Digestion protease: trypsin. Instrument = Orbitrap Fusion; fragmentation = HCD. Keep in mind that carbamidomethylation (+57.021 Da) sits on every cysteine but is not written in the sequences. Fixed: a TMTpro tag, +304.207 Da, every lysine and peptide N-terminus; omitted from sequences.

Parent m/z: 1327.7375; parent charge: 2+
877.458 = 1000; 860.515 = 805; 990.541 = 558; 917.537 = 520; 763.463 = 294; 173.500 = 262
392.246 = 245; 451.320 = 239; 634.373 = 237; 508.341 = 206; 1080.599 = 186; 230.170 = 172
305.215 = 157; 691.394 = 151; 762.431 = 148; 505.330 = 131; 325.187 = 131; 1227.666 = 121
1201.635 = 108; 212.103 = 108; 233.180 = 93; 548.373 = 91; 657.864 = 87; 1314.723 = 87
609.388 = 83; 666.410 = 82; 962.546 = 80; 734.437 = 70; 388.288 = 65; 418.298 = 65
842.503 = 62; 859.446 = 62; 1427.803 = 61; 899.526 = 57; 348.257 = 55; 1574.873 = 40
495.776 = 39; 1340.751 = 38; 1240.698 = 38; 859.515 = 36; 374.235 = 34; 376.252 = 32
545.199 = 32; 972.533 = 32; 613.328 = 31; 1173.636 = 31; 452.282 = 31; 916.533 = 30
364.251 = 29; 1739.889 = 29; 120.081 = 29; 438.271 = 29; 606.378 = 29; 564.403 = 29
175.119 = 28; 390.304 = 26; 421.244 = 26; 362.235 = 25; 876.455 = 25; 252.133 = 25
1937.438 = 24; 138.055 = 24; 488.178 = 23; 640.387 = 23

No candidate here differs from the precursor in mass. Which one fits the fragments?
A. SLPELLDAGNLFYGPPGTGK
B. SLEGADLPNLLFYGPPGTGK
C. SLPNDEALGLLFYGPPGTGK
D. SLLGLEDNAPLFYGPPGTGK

B fits best.

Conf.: high
Peaks accounted for:
- 120.081: imm F
- 212.103: int(PN)
- 252.133: int(GPP)
- 305.215: whole tag
- 325.187: int(LPN)
- 364.251: a(1)
- 392.246: b(1)
- 438.271: int(LPNL)
- 451.320: y(1)
- 505.330: b(2)
- 508.341: y(2)
- 606.378: a(3)
- 609.388: y(3)
- 634.373: b(3)
- 666.410: y(4)
- 691.394: b(4)
- 734.437: a(5)
- 762.431: b(5)
- 763.463: y(5)
- 842.503: y(6)-18
- 859.446: b(6)-18
- 860.515: y(6)
- 877.458: b(6)
- 899.526: y(7)-18
- 917.537: y(7)
- 962.546: a(7)
- 972.533: b(7)-18
- 990.541: b(7)
- 1080.599: y(8)
- 1173.636: a(9)
- 1201.635: b(9)
- 1227.666: y(9)
- 1314.723: b(10)
- 1340.751: y(10)
- 1427.803: b(11)
- 1574.873: b(12)